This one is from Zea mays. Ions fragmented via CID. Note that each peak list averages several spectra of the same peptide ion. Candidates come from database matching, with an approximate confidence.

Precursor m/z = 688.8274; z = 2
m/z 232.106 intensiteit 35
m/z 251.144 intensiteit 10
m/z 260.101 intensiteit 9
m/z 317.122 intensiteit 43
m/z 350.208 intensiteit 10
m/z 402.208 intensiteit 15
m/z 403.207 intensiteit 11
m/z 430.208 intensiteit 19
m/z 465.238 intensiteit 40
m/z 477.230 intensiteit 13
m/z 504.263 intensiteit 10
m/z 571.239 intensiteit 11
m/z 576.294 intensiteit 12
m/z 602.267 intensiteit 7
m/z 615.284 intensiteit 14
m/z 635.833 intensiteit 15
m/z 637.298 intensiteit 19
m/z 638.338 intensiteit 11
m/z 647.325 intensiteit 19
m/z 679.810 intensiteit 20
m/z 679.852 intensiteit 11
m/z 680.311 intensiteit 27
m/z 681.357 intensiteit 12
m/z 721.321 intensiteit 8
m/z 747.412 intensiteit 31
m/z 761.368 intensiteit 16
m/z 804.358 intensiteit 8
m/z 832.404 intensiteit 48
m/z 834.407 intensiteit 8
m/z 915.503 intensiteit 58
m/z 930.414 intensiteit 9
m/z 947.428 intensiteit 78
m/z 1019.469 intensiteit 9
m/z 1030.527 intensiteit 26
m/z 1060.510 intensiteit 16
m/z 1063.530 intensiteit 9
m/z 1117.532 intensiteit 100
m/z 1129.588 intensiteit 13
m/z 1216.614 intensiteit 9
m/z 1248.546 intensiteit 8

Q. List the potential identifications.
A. C[Carbamidomethyl]VGIDANAVDQSK (near certain, 99%)

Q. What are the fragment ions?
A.
1117.532: y11
947.428: y9
832.404: y8
317.122: b3
232.106: a2
680.311: precursor-NH3 2+
679.810: precursor-H2O 2+
647.325: y6
430.208: b4
761.368: y7
1060.510: y10
402.208: a4
477.230: y4
576.294: y5
1216.614: y12
260.101: b2
930.414: y9-NH3

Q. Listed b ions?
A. b2, b3 and b4.